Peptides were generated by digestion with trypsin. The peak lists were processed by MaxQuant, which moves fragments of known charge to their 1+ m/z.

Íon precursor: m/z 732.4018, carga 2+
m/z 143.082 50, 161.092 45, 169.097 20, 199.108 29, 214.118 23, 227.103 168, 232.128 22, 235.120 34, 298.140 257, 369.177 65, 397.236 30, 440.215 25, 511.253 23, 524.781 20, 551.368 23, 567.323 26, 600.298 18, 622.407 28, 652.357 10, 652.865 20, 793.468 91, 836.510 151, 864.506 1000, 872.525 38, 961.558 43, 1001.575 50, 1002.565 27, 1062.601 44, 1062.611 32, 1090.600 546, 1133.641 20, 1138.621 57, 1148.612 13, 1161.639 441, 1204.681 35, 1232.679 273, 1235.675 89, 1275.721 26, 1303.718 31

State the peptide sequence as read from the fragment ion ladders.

Precursor at m/z 732.4018 and 2+, hence neutral mass 1462.789 Da.

y series, read from the C-terminus, starting from water plus a proton (19.018):
y2 161.092: +142.074 = a gap consistent with A + A
y3 232.128: +71.036 = A
y? 600.298: +368.170 = a gap, not read here
Gap between the last y ion and the whole peptide (MH+): 863.50 = a gap, not read here

Stepping through the b ions from the N-terminus, beginning from a proton (1.007):
b? 551.368: +550.361 = a gap, not read here
b? 622.407: +71.039 = A
b? 793.468: +171.061 = tentatively G + N, order unknown
b? 864.506: +71.038 = A
b? 961.558: +97.052 = P
b? 1090.600: +129.042 = E
b? 1161.639: +71.039 = A
b? 1232.679: +71.040 = A
b? 1303.718: +71.039 = A
Going from the last b ion to the whole peptide (MH+ minus water): 142.07 = a gap consistent with A + A

Putting the steps together: <550.361>A<171.061>APEAAA<142.074>. This is not a full sequence.

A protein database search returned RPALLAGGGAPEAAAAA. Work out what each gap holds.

RPALL accounts for the 550.361 gap (calc. 550.359).
GGG accounts for the 171.061 gap (calc. 171.064).
AA accounts for the 142.074 gap (calc. 142.074).
Peptide mass: 1462.789 Da (calculated).

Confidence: 99%
What each peak is: {"y2-H2O": 143.082, "y2": 161.092, "internal-PA": 169.097, "internal-PE-CO": 199.108, "y3-H2O": 214.118, "internal-PE": 227.103, "y3": 232.128, "internal-APE": 298.140, "internal-APEA": 369.177, "b9^2+": 397.236, "internal-PEAAA": 440.215, "internal-PEAAAA": 511.253, "b5": 551.368, "y7": 600.298, "b6": 622.407, "b15^2+": 652.357, "b9": 793.468, "a10": 836.510, "b10": 864.506, "b11": 961.558, "a12": 1062.601, "b12": 1090.600, "a13": 1133.641, "b13": 1161.639, "a14": 1204.681, "b14": 1232.679, "a15": 1275.721, "b15": 1303.718}